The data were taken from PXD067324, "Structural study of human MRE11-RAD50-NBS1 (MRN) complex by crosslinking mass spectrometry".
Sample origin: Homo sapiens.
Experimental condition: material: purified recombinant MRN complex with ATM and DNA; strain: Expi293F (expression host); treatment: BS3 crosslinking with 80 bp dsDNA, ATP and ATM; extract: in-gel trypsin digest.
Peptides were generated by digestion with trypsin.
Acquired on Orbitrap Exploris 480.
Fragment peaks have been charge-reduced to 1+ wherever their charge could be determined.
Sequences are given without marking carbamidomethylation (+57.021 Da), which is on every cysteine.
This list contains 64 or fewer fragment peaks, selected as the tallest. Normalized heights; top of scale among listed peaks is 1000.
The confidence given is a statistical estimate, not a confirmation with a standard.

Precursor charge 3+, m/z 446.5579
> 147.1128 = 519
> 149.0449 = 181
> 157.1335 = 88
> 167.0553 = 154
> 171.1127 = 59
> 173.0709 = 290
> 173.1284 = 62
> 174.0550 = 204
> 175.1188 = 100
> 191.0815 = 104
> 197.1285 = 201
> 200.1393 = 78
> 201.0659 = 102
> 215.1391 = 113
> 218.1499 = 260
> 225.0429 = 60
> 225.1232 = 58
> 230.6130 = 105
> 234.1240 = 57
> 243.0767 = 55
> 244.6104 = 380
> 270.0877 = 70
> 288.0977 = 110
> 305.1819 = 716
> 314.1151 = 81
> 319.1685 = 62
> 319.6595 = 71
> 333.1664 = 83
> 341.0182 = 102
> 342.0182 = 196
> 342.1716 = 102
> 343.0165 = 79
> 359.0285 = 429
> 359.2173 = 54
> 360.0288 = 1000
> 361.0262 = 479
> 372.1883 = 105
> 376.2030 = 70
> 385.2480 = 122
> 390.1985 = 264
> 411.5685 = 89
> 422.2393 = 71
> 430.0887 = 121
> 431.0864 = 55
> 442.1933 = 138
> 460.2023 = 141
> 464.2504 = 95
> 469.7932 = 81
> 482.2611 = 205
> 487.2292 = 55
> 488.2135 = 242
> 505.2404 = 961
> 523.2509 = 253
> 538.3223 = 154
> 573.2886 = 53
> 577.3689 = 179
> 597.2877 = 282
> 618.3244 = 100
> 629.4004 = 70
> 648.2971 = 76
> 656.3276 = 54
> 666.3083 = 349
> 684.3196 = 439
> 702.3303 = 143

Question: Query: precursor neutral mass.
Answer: (m/z − 1.00728) × 3 = 1336.652 Da.

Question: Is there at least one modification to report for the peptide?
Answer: Yes, it carries dioxidation on W8.

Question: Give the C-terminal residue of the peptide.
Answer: Lysine, symbol K.

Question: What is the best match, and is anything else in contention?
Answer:
- ELKEDSLW[+31.9898]SAK (confidence 90%)

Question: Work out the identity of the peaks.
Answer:
505.2404  y4-H2O
305.1819  y3
147.1128  y1
684.3196  b6-H2O
597.2877  b5-H2O
218.1499  y2
523.2509  y4
482.2611  b4-H2O
702.3303  b6
460.2023  internal KEDS
215.1391  a2
618.3244  y5-H2O
200.1393  y2-H2O
225.1232  b2-H2O

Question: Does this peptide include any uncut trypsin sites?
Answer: 1: after K3.

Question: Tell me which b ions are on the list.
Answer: b6.

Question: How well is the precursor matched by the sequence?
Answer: Computed m/z 446.5576, giving +0.6 ppm error.